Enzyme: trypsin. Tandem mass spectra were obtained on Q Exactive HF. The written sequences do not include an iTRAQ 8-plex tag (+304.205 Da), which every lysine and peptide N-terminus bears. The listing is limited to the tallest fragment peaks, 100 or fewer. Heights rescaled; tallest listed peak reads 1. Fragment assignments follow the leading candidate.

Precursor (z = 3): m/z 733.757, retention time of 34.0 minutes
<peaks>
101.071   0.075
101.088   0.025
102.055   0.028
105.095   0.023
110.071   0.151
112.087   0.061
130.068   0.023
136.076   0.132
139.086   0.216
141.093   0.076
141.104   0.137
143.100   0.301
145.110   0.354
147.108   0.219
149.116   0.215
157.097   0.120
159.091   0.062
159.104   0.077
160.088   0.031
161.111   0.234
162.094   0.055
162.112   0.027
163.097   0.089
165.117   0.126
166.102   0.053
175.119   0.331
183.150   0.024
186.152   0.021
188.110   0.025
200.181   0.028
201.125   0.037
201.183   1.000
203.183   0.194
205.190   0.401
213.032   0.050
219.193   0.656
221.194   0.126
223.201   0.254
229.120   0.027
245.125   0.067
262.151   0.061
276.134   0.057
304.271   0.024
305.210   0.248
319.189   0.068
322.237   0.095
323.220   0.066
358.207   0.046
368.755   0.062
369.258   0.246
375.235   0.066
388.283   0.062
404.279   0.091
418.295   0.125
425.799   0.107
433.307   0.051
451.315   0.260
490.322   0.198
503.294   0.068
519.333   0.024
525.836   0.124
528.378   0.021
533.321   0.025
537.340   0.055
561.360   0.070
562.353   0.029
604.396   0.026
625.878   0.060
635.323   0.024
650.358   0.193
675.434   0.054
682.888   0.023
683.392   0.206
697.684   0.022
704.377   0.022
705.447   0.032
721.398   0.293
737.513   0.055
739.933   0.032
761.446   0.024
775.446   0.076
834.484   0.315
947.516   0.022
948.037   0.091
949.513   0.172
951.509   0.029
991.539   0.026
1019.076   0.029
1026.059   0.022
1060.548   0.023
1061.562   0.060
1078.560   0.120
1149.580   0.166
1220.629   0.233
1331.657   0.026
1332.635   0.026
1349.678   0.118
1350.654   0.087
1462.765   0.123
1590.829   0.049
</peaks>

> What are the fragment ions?
175.12 (y1+ +R), 262.15 (y2+ +S), 375.24 (y3+ +L), 503.29 (y4+ +Q), 650.36 (y5+ +F), 721.40 (y6+ +A), 834.48 (y7+ +I), 949.51 (y8+ +D), 1078.56 (y9+ +E), 1149.58 (y10+ +A), 1220.63 (y11+ +A), 1349.68 (y12+ +E), 1462.77 (y13+ +L), 737.51 (b1+ +K), 369.26 (b1++), 425.80 (b2++ +L), 490.32 (b3++ +E), 525.84 (b4++ +A), 561.36 (b5++ +A), 625.88 (b6++ +E), 683.39 (b7++ +D), 739.93 (b8++ +I), 775.45 (b9++ +A), 245.13 (y2-NH3+), 358.21 (y3-NH3+), 704.38 (y6-NH3+), 1060.55 (y9-H2O+), 1331.66 (y12-H2O+), 1332.64 (y12-NH3+), 101.07 (Q immonium), 102.06 (E immonium), 112.09 (R-NH3 immonium), 305.21 (cleaved tag)

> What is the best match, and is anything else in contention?
KLEAAEDIAFQLSR (almost certain)

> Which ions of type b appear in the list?
b1, b2, b3, b4, b5, b6, b7, b8 and b9.